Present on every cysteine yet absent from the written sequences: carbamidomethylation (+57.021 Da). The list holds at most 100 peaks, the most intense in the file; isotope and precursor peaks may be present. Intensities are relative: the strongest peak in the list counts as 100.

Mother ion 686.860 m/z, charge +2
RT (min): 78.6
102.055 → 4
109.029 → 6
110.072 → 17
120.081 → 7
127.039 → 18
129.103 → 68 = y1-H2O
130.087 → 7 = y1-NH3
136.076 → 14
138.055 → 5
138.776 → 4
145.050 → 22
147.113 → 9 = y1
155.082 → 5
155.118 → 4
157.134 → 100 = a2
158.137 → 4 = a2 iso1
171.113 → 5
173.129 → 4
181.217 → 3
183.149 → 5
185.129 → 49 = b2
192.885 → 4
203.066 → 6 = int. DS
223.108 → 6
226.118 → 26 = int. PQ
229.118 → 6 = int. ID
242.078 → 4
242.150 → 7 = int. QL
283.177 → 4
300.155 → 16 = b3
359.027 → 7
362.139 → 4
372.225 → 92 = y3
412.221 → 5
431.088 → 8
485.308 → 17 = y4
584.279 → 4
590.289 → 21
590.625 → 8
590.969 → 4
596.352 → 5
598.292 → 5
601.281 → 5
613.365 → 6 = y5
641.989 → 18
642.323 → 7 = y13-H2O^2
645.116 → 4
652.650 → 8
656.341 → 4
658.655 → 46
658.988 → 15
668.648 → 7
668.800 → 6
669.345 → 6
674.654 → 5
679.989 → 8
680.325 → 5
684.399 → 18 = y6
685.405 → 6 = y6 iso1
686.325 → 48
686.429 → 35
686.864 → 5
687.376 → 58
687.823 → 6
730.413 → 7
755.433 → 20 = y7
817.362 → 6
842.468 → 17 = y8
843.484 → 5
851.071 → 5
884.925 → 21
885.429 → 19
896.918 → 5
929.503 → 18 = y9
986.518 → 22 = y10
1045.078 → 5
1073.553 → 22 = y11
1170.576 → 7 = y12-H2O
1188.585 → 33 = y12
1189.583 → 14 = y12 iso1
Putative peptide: AIDSGSSAAQLPQK, 99%
Modifications: none; Theoretical neutral mass: 1371.6994 Da; Taxon: Homo sapiens; Measured neutral mass: 1371.705 Da

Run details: organism=Homo sapiens. Conditions of this sample: material: glioblastoma cell line cells. The fragments were produced by HCD.